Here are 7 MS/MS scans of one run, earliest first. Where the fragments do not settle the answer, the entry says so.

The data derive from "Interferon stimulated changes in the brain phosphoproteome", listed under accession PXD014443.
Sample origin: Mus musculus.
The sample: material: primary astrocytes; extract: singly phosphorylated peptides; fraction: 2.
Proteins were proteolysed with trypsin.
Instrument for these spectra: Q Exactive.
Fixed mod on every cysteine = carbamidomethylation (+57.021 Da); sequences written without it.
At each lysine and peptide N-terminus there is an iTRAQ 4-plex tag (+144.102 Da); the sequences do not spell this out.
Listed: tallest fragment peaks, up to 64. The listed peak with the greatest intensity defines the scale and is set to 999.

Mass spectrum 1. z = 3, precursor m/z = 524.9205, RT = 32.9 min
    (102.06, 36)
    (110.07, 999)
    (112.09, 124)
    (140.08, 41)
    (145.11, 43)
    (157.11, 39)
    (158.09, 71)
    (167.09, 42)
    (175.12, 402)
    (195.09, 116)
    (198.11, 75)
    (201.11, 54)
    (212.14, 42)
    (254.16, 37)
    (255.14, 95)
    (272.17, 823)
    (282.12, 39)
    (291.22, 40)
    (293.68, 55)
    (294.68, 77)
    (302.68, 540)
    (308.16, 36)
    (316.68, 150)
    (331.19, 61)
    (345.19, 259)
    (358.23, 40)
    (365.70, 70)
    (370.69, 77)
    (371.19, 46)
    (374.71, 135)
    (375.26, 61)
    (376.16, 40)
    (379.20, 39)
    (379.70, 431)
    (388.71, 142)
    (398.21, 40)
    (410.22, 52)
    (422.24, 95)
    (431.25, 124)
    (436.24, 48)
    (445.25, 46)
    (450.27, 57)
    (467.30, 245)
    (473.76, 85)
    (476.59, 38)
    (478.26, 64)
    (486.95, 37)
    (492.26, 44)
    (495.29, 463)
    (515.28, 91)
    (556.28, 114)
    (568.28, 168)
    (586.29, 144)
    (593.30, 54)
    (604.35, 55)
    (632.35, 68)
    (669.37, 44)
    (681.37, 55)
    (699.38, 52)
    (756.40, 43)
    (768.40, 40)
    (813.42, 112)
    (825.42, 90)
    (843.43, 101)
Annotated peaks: 175.12 (y1 +R), 272.17 (y2 +P), 358.23 (b2 +RG), 495.29 (b3 +H), 632.35 (b4 +H), 316.68 (b4^2+), 345.19 (b5^2+ +G), 388.71 (b6^2+ +S), 445.25 (b7^2+ +L), 473.76 (b8^2+ +G), 157.11 (y1-H2O), 158.09 (y1-NH3), 254.16 (y2-H2O), 255.14 (y2-NH3), 586.29 (y6-H3PO4), 699.38 (y7-H3PO4), 843.43 (y9-H3PO4), 478.26 (b3-NH3), 308.16 (b4-NH3^2+), 379.70 (b6-H2O^2+), 436.24 (b7-H2O^2+), 515.28 (b9-H2O^2+), 467.30 (a3), 604.35 (a4), 492.26 (precursor-H3PO4^3+), 167.09 (internal-GH-CO), 195.09 (internal-GH), 282.12 (internal-HGS), 110.07 (imm. H), 112.09 (imm. R-NH3), 145.11 (whole tag)
Putative peptide: RGHHGSLGTSS(ph)PR
Chance of being right: 70%
Runners-up: RGHHGSLGT(ph)SSPR (25%)
The peaks do not settle the modification site.

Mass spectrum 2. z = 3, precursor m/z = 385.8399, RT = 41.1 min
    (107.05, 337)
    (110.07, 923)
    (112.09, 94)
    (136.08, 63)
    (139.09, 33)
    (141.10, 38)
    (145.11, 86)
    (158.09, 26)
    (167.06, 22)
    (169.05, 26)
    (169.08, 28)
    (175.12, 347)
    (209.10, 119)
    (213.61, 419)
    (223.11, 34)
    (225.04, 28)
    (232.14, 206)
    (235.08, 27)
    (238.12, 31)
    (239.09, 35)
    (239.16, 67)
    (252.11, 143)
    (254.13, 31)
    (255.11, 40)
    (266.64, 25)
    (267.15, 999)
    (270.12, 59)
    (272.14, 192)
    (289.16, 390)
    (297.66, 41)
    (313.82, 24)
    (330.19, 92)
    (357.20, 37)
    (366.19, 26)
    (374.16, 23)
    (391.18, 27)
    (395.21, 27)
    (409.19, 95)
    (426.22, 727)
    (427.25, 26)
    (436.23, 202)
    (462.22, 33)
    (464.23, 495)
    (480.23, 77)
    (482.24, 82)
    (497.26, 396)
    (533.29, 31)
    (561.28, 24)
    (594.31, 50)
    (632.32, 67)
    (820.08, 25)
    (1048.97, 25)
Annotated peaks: 175.12 (y1 +R), 289.16 (y2 +N), 426.22 (y3 +H), 213.61 (y3^2+), 497.26 (y4 +A), 594.31 (y5 +P), 297.66 (y5^2+), 232.14 (b1 +S), 395.21 (b2 +Y), 158.09 (y1-NH3), 272.14 (y2-NH3), 409.19 (y3-NH3), 480.23 (y4-NH3), 464.23 (b3-H3PO4), 561.28 (b4-H3PO4), 632.32 (b5-H3PO4), 209.10 (internal-AH), 252.11 (internal-HN), 110.07 (imm. H), 112.09 (imm. R-NH3), 136.08 (imm. Y), 145.11 (whole tag)
Putative peptide: SYS(ph)PAHNR
Chance of being right: 99%
Runners-up: none

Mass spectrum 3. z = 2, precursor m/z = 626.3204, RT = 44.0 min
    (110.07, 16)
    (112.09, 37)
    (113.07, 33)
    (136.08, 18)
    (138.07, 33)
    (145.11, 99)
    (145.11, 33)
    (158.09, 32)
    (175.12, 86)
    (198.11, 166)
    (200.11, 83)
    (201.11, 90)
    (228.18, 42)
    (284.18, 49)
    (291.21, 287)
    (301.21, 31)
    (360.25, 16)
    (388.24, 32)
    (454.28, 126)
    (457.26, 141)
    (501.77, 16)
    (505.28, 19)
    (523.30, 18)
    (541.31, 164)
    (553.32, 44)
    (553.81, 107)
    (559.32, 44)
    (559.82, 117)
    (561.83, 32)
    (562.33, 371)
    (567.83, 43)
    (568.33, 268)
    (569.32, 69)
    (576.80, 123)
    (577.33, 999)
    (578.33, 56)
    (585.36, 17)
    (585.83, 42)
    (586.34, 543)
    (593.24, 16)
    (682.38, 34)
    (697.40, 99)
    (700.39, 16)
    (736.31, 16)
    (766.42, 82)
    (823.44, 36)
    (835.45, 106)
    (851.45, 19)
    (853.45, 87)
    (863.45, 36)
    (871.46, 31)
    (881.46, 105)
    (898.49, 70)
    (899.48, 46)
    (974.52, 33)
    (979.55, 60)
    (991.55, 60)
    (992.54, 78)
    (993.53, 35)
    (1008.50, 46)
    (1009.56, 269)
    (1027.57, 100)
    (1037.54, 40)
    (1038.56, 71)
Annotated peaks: 291.21 (y1 +K), 454.28 (y2 +Y), 541.31 (y3 +S), 697.40 (y5 +GV), 301.21 (b1 +R), 388.24 (b2 +S), 523.30 (y3-H2O), 766.42 (y6-H3PO4), 853.45 (y7-H3PO4), 457.26 (b3-H3PO4), 700.39 (b6-H3PO4), 863.45 (b7-H3PO4), 360.25 (a2), 577.33 (precursor-H3PO4^2+), 112.09 (imm. R-NH3), 136.08 (imm. Y), 145.11 (whole tag)
Putative peptide: RSS(ph)GVSYK
Chance of being right: 98%
Runners-up: none

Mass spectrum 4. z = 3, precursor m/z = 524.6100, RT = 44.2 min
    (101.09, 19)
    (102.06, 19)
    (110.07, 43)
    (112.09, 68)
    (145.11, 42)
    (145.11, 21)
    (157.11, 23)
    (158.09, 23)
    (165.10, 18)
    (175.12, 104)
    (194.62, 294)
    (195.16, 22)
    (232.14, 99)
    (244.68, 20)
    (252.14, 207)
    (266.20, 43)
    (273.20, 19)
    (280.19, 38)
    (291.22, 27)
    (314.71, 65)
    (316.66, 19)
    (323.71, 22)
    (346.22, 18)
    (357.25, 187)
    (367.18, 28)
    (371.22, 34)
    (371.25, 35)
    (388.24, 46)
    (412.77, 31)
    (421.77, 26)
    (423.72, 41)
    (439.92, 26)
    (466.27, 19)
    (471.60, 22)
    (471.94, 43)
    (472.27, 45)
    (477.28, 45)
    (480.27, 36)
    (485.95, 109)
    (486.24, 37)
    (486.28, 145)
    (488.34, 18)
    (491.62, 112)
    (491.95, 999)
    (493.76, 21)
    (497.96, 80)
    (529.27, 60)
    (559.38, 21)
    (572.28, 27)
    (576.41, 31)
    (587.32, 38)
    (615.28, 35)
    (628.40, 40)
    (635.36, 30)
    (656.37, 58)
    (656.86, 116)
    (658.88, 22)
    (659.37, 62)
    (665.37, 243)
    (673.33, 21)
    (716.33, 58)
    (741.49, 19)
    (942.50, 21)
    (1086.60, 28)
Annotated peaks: 175.12 (y1 +R), 232.14 (y2 +G), 388.24 (y3 +R), 194.62 (y3^2+), 252.14 (y4^2+ +D), 316.66 (y5^2+ +E), 367.18 (y6^2+ +T), 423.72 (y7^2+ +L), 488.34 (b2 +KA), 244.68 (b2^2+), 559.38 (b3 +A), 280.19 (b3^2+), 157.11 (y1-H2O), 158.09 (y1-NH3), 371.22 (y3-NH3), 486.24 (y4-NH3), 615.28 (y5-NH3), 716.33 (y6-NH3), 493.76 (y9-H3PO4^2+), 529.27 (y10-H3PO4^2+), 628.40 (b4-H3PO4), 314.71 (b4-H3PO4^2+), 741.49 (b5-H3PO4), 371.25 (b5-H3PO4^2+), 421.77 (b6-H3PO4^2+), 1086.60 (b8-H3PO4), 491.95 (precursor-H3PO4^3+), 102.06 (imm. E), 112.09 (imm. R-NH3), 145.11 (whole tag)
Putative peptide: KAAS(ph)LTEDRGR
Chance of being right: 99%
Runners-up: none

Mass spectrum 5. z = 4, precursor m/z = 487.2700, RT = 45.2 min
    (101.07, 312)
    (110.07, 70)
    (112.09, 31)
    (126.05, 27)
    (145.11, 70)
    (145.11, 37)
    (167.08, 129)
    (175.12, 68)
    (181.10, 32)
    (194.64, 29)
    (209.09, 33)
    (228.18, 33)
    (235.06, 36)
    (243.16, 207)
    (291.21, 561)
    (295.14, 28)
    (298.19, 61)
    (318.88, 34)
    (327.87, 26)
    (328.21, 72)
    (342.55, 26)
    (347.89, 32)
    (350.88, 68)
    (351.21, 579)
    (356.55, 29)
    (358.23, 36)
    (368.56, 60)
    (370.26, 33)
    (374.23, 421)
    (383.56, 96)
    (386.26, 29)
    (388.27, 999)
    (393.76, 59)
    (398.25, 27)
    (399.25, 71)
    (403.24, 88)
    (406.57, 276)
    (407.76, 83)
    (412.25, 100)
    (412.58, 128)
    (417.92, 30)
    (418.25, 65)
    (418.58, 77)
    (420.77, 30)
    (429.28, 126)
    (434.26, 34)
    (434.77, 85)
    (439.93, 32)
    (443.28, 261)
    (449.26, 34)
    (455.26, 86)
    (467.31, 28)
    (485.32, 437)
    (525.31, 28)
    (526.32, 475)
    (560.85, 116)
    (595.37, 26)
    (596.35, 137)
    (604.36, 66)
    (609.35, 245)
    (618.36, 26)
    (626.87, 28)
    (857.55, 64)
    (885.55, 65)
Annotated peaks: 291.21 (y1 +K), 388.27 (y2 +P), 194.64 (y2^2+), 485.32 (y3 +P), 243.16 (y3^2+), 358.23 (b2 +GR), 407.76 (b5^2+ +PSK), 885.55 (b6 +A), 443.28 (b6^2+), 328.21 (b7^3+ +P), 370.26 (y2-H2O), 467.31 (y3-H2O), 595.37 (y4-H2O), 596.35 (y4-NH3), 399.25 (b5-NH3^2+), 434.77 (b6-NH3^2+), 526.32 (b8-H3PO4^2+), 618.36 (b10-H3PO4^2+), 857.55 (a6), 101.07 (imm. Q), 112.09 (imm. R-NH3), 145.11 (whole tag)
Putative peptide: GRPSKAPS(ph)PSQPPK
Chance of being right: 98%
Runners-up: none

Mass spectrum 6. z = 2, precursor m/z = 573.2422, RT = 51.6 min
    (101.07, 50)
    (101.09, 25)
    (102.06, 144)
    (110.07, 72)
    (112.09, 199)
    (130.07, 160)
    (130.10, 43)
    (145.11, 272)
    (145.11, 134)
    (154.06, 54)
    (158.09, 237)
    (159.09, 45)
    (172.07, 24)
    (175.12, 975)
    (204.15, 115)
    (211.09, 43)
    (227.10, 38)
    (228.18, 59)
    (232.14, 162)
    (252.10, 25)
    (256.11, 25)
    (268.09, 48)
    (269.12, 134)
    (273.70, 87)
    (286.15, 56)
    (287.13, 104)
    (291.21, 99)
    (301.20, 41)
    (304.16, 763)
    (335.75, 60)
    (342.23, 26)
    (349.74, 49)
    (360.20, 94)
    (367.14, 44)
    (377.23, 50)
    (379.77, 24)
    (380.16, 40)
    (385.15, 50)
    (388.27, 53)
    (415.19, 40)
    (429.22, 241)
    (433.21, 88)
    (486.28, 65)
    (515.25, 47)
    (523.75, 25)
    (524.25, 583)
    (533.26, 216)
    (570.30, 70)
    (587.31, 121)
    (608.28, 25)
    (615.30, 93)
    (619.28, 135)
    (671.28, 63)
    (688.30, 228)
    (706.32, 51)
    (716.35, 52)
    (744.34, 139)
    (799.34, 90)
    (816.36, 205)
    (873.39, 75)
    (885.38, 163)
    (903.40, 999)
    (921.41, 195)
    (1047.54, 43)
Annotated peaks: 175.12 (y1 +R), 304.16 (y2 +E), 433.21 (y3 +E), 619.28 (y4 +W), 232.14 (b1 +S), 360.20 (b2 +Q), 158.09 (y1-NH3), 286.15 (y2-H2O), 287.13 (y2-NH3), 415.19 (y3-H2O), 688.30 (y5-H3PO4), 816.36 (y6-H3PO4), 429.22 (b3-H3PO4), 615.30 (b4-H3PO4), 744.34 (b5-H3PO4), 873.39 (b6-H3PO4), 204.15 (a1), 524.25 (precursor-H3PO4^2+), 101.07 (imm. Q), 102.06 (imm. E), 112.09 (imm. R-NH3), 159.09 (imm. W), 145.11 (whole tag)
Putative peptide: SQS(ph)WEER
Chance of being right: 99%
Runners-up: none

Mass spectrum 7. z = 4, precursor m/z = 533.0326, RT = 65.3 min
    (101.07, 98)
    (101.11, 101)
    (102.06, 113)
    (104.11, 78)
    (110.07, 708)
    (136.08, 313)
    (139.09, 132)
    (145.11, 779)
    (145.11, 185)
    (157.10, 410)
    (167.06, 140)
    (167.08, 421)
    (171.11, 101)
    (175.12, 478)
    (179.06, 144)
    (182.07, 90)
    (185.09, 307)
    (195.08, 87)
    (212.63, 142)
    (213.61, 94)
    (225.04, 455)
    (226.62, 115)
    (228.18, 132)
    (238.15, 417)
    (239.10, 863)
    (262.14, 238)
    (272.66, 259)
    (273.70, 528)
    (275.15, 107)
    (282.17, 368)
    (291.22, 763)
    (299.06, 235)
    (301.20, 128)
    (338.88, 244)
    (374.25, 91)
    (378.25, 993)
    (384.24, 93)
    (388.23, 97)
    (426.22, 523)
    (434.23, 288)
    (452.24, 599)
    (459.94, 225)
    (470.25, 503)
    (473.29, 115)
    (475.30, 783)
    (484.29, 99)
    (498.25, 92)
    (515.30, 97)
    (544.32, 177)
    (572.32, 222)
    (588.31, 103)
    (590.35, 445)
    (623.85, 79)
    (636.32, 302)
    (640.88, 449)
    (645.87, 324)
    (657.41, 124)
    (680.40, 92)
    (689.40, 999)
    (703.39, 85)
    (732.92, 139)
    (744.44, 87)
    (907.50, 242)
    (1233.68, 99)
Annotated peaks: 291.22 (y1 +K), 378.25 (y2 +S), 475.30 (y3 +P), 238.15 (y3^2+), 282.17 (b1 +H), 470.25 (b3 +ST), 544.32 (y4-H3PO4), 272.66 (y4-H3PO4^2+), 657.41 (y5-H3PO4), 744.44 (y6-H3PO4), 907.50 (y7-H3PO4), 590.35 (y8-H3PO4^2+), 640.88 (y9-H3PO4^2+), 689.40 (y10-H3PO4^2+), 732.92 (y11-H3PO4^2+), 452.24 (b3-H2O), 226.62 (b3-H2O^2+), 275.15 (b4-H2O^2+), 636.32 (b5-H2O), 157.10 (internal-PS-CO), 167.08 (internal-PS-H2O), 185.09 (internal-PS), 374.25 (internal-TK), 110.07 (imm. H), 136.08 (imm. Y), 145.11 (whole tag)
Putative peptide: HSTPSPTKYSLS(ph)PSK
Chance of being right: 99%
Runners-up: none